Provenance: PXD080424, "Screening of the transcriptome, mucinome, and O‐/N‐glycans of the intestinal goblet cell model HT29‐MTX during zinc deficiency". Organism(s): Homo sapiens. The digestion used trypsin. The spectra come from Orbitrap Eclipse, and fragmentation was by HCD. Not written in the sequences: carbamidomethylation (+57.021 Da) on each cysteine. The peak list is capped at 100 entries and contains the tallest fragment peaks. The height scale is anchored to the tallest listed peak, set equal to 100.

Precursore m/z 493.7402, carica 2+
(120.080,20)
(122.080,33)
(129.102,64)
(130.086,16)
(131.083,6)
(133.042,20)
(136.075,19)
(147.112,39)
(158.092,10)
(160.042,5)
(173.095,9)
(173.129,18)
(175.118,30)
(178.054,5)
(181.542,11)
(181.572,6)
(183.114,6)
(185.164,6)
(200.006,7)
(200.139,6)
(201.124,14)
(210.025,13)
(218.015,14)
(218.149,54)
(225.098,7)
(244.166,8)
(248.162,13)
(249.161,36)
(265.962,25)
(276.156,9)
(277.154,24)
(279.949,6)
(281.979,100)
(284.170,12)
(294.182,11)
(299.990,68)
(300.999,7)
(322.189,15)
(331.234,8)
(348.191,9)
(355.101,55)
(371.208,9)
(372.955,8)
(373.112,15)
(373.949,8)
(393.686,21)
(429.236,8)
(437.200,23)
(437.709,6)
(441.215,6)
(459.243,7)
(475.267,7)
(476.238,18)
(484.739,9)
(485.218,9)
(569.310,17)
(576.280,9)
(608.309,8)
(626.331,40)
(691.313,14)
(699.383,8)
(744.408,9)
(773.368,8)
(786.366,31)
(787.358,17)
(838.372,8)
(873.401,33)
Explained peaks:
* 147.112 = y1 +K
* 284.170 = y2 +H
* 371.208 = y3 +S
* 569.310 = y5 +PT
* 626.331 = y6 +G
* 786.366 = y7 +C
* 393.686 = y7^2
* 873.401 = y8 +S
* 437.200 = y8^2
* 201.124 = b2 +LS
* 130.086 = y1-NH3
* 276.156 = y5-H2O^2
* 608.309 = y6-H2O
* 183.114 = b2-H2O
* 173.129 = a2
* 484.739 = prec-H2O^2
* 485.218 = prec-NH3^2
Sequence: LSCGPTSHK (prob. 99%)
Mods: only the fixed ones
Formula: C40H67N13O14S
Precursor error: +0.7 ppm
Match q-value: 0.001
Protein match: Low-density lipoprotein receptor-related protein 8 (LRP8, Q14114)
Protein positions: 132-140
Measured neutral mass: 985.466 Da
Order taken from the database: P5-T6